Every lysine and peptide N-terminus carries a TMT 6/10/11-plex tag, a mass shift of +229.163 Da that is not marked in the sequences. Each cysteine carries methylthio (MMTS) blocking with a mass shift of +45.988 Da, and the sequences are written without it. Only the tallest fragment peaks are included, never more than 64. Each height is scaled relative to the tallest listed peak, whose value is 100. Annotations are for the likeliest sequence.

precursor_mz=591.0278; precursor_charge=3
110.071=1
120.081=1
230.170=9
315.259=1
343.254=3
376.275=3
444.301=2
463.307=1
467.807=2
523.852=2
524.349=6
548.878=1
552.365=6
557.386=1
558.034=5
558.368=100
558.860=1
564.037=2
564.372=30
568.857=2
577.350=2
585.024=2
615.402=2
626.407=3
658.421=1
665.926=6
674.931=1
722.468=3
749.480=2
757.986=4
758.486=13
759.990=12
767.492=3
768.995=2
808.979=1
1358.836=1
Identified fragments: 230.170 whole tag, 315.259 a1, 343.254 b1, 376.275 y1, 444.301 b2, 463.307 y2, 467.807 y4(2+), 524.349 y5(2+), 548.878 b6-H3PO4(2+), 557.386 b3, 558.368 precursor-H3PO4(3+), 558.860 y6-H3PO4(2+), 577.350 y3, 585.024 precursor-H2O(3+), 615.402 y7-H3PO4(2+), 626.407 b4-H3PO4, 665.926 y8-H3PO4(2+)
Top candidate: ITLS[Phospho]IKNSK
Confidence: 99%
Mods: phosphorylation on S4; Monoisotopic mass: 1770.0625 Da; Precursor error: -0.5 ppm; Explained intensity: 61%; Source protein: Titin (Ttn, A2ASS6); Position in protein: 29408-29416

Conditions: Material from Mus musculus was analysed. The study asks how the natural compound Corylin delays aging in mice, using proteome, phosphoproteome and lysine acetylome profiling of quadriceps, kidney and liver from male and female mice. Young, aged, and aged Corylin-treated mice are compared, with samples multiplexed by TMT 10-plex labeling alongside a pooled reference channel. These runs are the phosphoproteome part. Tissue proteins extracted, trypsin digested, TMT 10-plex labeled and pooled; acetyl-lysine immunoaffinity enrichment, then TiO2 phosphopeptide enrichment of flow-through; 2D nanoLC-MS/MS on Dionex UltiMate 3000 with Orbitrap Fusion Lumos, MS2 quantification. Experimental condition: strain: C57BL/6J; material: quadriceps muscle; extract: TiO2 phosphopeptide enrichment (acetyl-lysine flow-through); sex: female; mixed groups: young, aged, aged + Corylin, pooled reference. Cleavage enzyme: trypsin. Mass spectrometer: Orbitrap Fusion Lumos.